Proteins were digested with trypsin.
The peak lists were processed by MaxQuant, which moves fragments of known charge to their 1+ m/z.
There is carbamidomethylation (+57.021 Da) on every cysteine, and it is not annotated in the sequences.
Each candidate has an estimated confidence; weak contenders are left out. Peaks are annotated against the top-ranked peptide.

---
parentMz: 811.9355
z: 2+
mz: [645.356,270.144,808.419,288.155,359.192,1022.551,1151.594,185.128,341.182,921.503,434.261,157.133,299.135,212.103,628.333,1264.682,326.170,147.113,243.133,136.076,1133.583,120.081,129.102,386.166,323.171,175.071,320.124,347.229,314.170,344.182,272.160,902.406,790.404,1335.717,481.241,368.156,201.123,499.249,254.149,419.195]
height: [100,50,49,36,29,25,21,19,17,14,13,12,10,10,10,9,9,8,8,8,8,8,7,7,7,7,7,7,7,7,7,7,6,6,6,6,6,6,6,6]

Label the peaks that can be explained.
147.113 y1 +K | 347.229 y3 +SL | 434.261 y4 +S | 645.356 y6 +PN | 808.419 y7 +Y | 921.503 y8 +L | 1022.551 y9 +T | 1151.594 y10 +E | 1264.682 y11 +L | 1335.717 y12 +A | 175.071 b2 +SS | 288.155 b3 +I | 359.192 b4 +A | 129.102 y1-H2O | 628.333 y6-NH3 | 790.404 y7-H2O | 1133.583 y10-H2O | 270.144 b3-H2O | 341.182 b4-H2O | 157.133 int(IA-CO) | 185.128 int(IA) | 201.123 int(SI) | 212.103 int(PN) | 243.133 int(LE) | 254.149 int(SIA-H2O) | 272.160 int(SIA) | 299.135 int(PNS) | 314.170 int(ALE) | 326.170 int(LET-H2O) | 344.182 int(LET) | 386.166 int(PNSS) | 499.249 int(PNSSL) | 136.076 imm Y

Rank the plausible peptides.
SSIALETLYPNSSLK
Reliability: high

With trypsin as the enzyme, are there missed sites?
None present.

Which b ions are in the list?
b2, b3 and b4.

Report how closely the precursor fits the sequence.
Expected m/z 811.9354; deviation +0.1 ppm.

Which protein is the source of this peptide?
Large ribosomal subunit protein mL62 (SFRICE_033080, A0A2H1W815, Spodoptera frugiperda), residues 32 to 46.